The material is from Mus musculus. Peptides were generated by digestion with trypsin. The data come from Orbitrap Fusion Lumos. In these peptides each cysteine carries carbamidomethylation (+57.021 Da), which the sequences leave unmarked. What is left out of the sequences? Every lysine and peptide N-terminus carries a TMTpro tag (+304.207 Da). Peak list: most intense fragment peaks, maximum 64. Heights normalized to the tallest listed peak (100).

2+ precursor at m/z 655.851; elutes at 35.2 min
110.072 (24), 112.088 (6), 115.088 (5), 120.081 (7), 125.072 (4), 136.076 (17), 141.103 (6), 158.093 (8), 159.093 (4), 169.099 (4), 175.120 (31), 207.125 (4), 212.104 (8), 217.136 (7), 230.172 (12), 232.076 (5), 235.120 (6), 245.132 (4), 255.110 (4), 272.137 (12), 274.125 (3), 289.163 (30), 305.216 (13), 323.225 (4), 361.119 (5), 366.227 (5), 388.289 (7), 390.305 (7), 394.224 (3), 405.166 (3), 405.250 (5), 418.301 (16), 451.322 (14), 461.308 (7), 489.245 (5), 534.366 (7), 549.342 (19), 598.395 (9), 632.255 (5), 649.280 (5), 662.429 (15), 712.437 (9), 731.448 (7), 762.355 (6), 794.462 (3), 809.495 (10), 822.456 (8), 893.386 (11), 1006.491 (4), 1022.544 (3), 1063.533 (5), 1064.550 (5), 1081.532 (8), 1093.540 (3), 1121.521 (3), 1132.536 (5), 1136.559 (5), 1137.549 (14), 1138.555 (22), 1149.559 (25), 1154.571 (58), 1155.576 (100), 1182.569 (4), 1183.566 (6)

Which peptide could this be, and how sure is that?
LMLCAENR
Probability: 99%

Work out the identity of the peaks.
112.088: R-NH3 immonium, 158.093: y1-NH3, 175.120: y1, 272.137: y2-NH3, 289.163: y2, 305.216: tag ion, 361.119: int CAE, 390.305: a1, 405.166: int MLC, 418.301: b1, 489.245: y4, 549.342: b2, 632.255: y5-NH3, 649.280: y5, 662.429: b3, 762.355: y6, 794.462: a4, 822.456: b4, 893.386: y7, 1022.544: b6

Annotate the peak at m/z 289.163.
The peak at m/z 289.163 is y2: the last 2 residues (NR), charge 1+.

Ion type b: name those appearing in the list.
b1, b2, b3, b4 and b6.

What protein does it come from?
Diacylglycerol kinase eta (Dgkh, D3YXJ0), residues 133 to 140.

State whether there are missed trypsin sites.
None.